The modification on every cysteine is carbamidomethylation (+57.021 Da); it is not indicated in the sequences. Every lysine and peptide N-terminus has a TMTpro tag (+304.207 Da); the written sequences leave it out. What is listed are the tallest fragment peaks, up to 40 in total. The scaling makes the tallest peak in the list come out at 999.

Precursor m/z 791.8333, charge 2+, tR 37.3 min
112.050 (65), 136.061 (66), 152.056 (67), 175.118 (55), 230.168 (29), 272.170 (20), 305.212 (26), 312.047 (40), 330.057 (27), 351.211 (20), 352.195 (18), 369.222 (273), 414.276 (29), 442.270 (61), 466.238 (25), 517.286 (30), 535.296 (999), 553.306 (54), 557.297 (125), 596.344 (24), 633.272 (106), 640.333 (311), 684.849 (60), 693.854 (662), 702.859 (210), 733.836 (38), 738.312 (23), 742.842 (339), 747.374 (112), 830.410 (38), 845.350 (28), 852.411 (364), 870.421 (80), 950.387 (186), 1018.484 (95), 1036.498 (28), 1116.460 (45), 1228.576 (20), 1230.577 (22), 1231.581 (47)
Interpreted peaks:
175.12,y1 +R
272.17,y2 +P
369.22,y3 +P
633.27,y5 +PS(ph)
845.35,y7 +PD
442.27,b1 +H
557.30,b2 +D
738.31,b3 +T(ph)
950.39,b5 +PD
351.21,y3-18
352.20,y3-17
535.30,y5-98
747.37,y7-98
640.33,b3-98
852.41,b5-98
1116.46,b7-98
414.28,a1
742.84,parent-98^2+
305.21,whole tag
Putative peptide: HDT(ph)PDPS(ph)PPR, probability 99%
Mods: phosphorylation on T3 and phosphorylation on S7
Formula: C55[13C]7H98N16[15N]2O26P2
Theoretical neutral mass: 1581.6550 Da
Precursor error: -1.9 ppm
Residues whose order the peaks leave open: P4-D5, P6-S7

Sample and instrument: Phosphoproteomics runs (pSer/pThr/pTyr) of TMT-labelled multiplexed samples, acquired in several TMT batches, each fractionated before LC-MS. Conditions of this sample: fraction: 1. The protease here was trypsin. The method of fragmentation was HCD.